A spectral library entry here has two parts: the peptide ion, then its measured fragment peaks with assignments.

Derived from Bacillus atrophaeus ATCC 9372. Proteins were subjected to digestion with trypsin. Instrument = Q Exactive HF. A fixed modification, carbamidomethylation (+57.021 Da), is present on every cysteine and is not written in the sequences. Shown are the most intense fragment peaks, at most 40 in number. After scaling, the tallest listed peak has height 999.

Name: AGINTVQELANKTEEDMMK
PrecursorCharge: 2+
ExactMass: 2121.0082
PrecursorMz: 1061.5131
mz_array: [147.113, 216.098, 228.134, 278.153, 311.169, 356.193, 409.192, 439.229, 457.241, 493.278, 510.303, 511.289, 524.222, 528.316, 538.298, 539.294, 556.309, 653.260, 782.306, 813.409, 857.421, 883.358, 884.396, 926.490, 940.936, 1011.446, 1044.498, 1052.502, 1052.998, 1125.495, 1196.526, 1309.611, 1420.623, 1438.659, 1548.697, 1549.686, 1566.723, 1665.779, 1713.829, 1766.808]
intensity_array: [251, 193, 207, 487, 164, 305, 532, 319, 285, 208, 159, 160, 386, 190, 534, 279, 296, 307, 221, 244, 169, 643, 237, 185, 409, 340, 201, 309, 525, 632, 999, 699, 237, 708, 299, 760, 855, 356, 223, 208]
ann: ["y1", "int(NT)", "int(IN)", "y2", null, "b4", "y3", "b5-H2O", "b5", null, null, null, "y4", "a6", "b6-H2O", null, "b6", "y5", "y6", "b8", "b16++", "y7", null, "b9", "y16++", "y8", null, "parent-H2O++", "parent-NH3++", "y9", "y10", "y11", "y12-H2O", "y12", "y13-H2O", "y13-NH3", "y13", "y14", "b16", "y15"]
Estimated probability: 99%